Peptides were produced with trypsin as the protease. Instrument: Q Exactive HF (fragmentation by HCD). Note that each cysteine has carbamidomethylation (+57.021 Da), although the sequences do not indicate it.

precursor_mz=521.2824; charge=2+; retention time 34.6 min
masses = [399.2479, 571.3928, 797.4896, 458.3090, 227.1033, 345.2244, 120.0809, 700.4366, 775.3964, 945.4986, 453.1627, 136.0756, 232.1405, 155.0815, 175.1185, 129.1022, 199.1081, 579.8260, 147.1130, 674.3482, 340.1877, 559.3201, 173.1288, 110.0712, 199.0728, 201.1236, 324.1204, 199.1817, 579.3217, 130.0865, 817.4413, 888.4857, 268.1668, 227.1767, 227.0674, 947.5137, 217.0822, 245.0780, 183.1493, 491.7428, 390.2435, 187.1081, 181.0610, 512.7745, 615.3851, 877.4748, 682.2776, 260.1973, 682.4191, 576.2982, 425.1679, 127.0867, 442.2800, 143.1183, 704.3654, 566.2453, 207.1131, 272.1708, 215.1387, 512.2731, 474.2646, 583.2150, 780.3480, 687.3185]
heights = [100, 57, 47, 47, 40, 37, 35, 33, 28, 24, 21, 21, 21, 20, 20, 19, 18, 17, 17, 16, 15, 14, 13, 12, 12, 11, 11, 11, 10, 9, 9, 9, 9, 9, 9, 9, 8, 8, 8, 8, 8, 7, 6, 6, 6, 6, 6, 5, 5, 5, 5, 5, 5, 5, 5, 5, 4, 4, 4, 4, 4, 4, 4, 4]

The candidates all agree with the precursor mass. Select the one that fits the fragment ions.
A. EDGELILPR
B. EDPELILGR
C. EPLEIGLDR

B, that is, EDPELILGR. The counts of b and y ions that match are 5 for A, 9 for B and 3 for C.

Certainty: 0.99
Ion assignments: 399.25 = y_7++, 571.39 = y_5, 797.49 = y_7, 458.31 = y_4, 227.10 = int. PE, 345.22 = y_3, 700.44 = y_6, 453.16 = b_4-H2O, 232.14 = y_2, 175.12 = y_1, 199.11 = int. PE-CO, 340.19 = int. PEL, 324.12 = b_3-H2O, 199.18 = int. LI-CO, 227.18 = int. LI, 227.07 = b_2-H2O, 217.08 = a_2, 245.08 = b_2, 390.24 = y_7-H2O++, 512.77 = precursor-NH3++, 682.42 = y_6-H2O, 566.25 = b_5-H2O, 512.27 = precursor-H2O++